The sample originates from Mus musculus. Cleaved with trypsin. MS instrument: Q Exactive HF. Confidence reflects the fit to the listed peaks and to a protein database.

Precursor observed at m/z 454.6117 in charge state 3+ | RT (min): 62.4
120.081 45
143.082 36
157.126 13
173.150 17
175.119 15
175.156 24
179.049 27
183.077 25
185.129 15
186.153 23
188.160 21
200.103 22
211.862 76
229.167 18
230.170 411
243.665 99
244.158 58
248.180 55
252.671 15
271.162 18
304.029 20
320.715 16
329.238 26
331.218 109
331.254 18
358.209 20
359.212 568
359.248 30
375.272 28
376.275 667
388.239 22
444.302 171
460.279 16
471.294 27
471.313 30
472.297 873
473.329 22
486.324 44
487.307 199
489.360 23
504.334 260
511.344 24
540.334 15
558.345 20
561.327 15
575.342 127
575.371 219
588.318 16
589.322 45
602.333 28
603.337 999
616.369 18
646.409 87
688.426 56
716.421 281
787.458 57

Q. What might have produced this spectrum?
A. (tmt)-EIMIAAQK(tmt) (99%)

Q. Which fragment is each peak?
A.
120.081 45 none
143.082 36 int(AA)
157.126 13 none
173.150 17 none
175.119 15 none
175.156 24 none
179.049 27 none
183.077 25 none
185.129 15 int(IA)
186.153 23 none
188.160 21 none
200.103 22 int(AQ)
211.862 76 none
229.167 18 none
230.170 411 whole tag
243.665 99 none
244.158 58 y2-NH3^2
248.180 55 none
252.671 15 y2^2
271.162 18 none
304.029 20 none
320.715 16 none
329.238 26 none
331.218 109 a1
331.254 18 none
358.209 20 none
359.212 568 b1
359.248 30 y1-NH3
375.272 28 none
376.275 667 y1
388.239 22 none
444.302 171 a2
460.279 16 none
471.294 27 none
471.313 30 none
472.297 873 b2
473.329 22 none
486.324 44 y2-H2O
487.307 199 y2-NH3
489.360 23 none
504.334 260 y2
511.344 24 none
540.334 15 none
558.345 20 y3-NH3
561.327 15 none
575.342 127 a3
575.371 219 y3
588.318 16 none
589.322 45 none
602.333 28 none
603.337 999 b3
616.369 18 none
646.409 87 y4
688.426 56 a4
716.421 281 b4
787.458 57 b5

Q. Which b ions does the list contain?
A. b1, b2, b3, b4 and b5.

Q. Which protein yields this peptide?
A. Cytochrome c oxidase subunit 5B, mitochondrial (Cox5b, P19536), residues 49 to 56 (other genes whose proteins hold it: 1).